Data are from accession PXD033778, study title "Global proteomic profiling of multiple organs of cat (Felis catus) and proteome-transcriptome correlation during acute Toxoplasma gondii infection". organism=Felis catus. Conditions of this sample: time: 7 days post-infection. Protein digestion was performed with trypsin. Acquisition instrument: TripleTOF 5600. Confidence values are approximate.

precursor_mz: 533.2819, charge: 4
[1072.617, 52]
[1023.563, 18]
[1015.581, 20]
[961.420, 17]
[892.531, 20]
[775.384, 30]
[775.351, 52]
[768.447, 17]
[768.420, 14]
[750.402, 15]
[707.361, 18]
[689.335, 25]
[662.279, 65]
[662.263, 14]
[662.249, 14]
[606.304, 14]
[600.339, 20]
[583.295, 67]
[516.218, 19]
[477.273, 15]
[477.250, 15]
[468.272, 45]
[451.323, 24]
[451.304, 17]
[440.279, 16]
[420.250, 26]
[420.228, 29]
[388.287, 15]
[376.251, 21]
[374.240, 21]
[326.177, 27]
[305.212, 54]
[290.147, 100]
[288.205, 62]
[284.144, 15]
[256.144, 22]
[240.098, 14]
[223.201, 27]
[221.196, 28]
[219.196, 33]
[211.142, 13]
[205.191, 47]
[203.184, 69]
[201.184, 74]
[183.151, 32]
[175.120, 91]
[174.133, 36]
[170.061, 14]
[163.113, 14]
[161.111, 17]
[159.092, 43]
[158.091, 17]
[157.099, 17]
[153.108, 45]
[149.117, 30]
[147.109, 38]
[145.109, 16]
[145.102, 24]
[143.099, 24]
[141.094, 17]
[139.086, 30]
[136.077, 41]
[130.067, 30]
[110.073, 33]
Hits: {"[+304.2054]-YDK[+304.2054]GPWLEQDDR": "99%"}
Mods: an iTRAQ 8-plex tag on the N-terminus and an iTRAQ 8-plex tag on K3
Molecular formula: C81[13C]14H144N24[15N]2O29
Theoretical neutral mass: 2129.1003 Da
Explained intensity: 35%
Bonds covered: 9 of 11
Protein match: NADH dehydrogenase [ubiquinone] 1 alpha subcomplex subunit 10, mitochondrial (NDUFA10, A0ABI7X5N5)
Taxon: Felis catus
Precursor neutral mass: 2129.098 Da
Stretches of unproven order: E8-D10
Identified fragments: y1 = 175.120; y2 = 290.147; y5 = 662.279; y6 = 775.351; y7 = 961.420; b1 = 468.272; b2 = 583.295; b3 = 1015.581; b4 = 1072.617; y1-NH3 = 158.091; a1 = 440.279; imm(Y) = 136.077; imm(W) = 159.092; tag ion = 305.212